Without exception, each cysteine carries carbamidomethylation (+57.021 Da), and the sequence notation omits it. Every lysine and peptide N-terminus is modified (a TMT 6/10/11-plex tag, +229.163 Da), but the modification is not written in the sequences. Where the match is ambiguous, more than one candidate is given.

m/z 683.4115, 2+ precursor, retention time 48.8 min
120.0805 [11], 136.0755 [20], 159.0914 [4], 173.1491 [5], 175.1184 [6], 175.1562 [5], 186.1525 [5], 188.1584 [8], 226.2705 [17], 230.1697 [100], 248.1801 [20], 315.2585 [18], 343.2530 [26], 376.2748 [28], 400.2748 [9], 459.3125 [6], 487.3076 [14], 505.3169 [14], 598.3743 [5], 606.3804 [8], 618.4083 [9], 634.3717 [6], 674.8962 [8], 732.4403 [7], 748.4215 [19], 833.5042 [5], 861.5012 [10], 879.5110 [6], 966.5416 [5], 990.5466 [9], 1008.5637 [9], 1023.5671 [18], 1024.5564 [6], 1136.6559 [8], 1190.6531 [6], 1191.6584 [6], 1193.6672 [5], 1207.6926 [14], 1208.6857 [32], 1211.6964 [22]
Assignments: imm. F (120.08); cleaved tag (230.17); a1 (315.26); b1 (343.25); y1 (376.27); b2 (400.27); a3 (459.31); b3 (487.31); y2 (505.32); a4 (606.38); y3 (618.41); b4 (634.37); parent-NH3 2+ (674.90); y4 (732.44); b5 (748.42); a6 (833.50); b6 (861.50); y5 (879.51); y6 (966.54); b7 (990.55); y7 (1023.57)
Shortlist: {"LGSFNLEK": "99%"}
PTMs: only the fixed ones; Matched intensity: 62%; Residues the ladder does not order: none

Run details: organism=Homo sapiens. Experimental condition: strain: SaOS-2; material: osteosarcoma cells; tmt mix: MST4 overexpression and empty vector control, three replicates each. The digesting enzyme was trypsin. For these measurements the instrument was Orbitrap Fusion and fragmentation was done by HCD.